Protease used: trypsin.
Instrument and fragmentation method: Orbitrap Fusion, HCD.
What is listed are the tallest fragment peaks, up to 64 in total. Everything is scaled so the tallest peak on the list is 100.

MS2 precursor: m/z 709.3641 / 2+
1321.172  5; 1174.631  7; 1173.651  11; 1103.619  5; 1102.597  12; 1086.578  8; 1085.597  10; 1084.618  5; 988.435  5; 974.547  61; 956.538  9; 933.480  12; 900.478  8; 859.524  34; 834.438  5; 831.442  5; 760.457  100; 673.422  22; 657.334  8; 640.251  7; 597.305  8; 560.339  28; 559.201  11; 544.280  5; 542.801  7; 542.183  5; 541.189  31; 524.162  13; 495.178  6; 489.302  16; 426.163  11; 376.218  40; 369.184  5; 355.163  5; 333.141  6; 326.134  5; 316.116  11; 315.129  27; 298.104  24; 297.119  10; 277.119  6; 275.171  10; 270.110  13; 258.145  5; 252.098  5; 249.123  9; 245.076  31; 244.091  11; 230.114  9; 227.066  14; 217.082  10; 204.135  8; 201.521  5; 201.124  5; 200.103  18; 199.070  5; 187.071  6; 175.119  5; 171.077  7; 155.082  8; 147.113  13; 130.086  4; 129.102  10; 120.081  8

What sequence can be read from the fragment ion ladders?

A neutral mass of 1416.714 Da follows from the precursor at m/z 709.3641 with charge 2+.

The y series is read from the C-terminus and starts from water plus a proton (19.018):
y1 147.113: +128.095 = K
y2 275.171: +128.058 = Q
y3 376.218: +101.047 = T
y4 489.302: +113.084 = L/I
y5 560.339: +71.037 = A
y6 673.422: +113.083 = L/I
y7 760.457: +87.035 = S
y8 859.524: +99.067 = V
y9 974.547: +115.023 = D
y10 1102.597: +128.050 = Q
y11 1173.651: +71.054 = A
From the last y ion to the intact peptide (MH+): 244.07 = tentatively D + E, or M(+15.99) + P, order unknown

With a proton (1.007) as the starting point, the b ladder from the N-terminus reads:
b2 245.076: +244.069 = tentatively D + E, or M(+15.99) + P, order unknown
b3 316.116: +71.040 = A
b5 559.201: +243.085 = tentatively D + Q, or E + N, or G + W, order unknown

Putting the steps together: (244.069 Da)AQDVSLALTQK. This is not a full sequence. Read L as L or I.

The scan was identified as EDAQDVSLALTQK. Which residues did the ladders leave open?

The gap of 244.069 is ED, calculated 244.070.
Peptide mass: 1416.710 Da (calculated).

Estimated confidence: almost certain, 99%
Matched peaks: y1-H2O = 129.102, y1-NH3 = 130.086, y1 = 147.113, DA internal = 187.071, AQ internal = 200.103, SL internal = 201.124, a2 = 217.082, b2-H2O = 227.066, TQ internal = 230.114, QD internal = 244.091, b2 = 245.076, y2-NH3 = 258.145, y2 = 275.171, b3-H2O = 298.104, DAQ internal = 315.129, b3 = 316.116, y3 = 376.218, b4-H2O = 426.163, y4 = 489.302, b5-H2O = 541.189, y10-H2O²⁺ = 542.801, b5 = 559.201, y5 = 560.339, b6-H2O = 640.251, y6 = 673.422, y7 = 760.457, y8 = 859.524, y9-H2O = 956.538, y9 = 974.547, y10-NH3 = 1085.597, y10 = 1102.597, y11 = 1173.651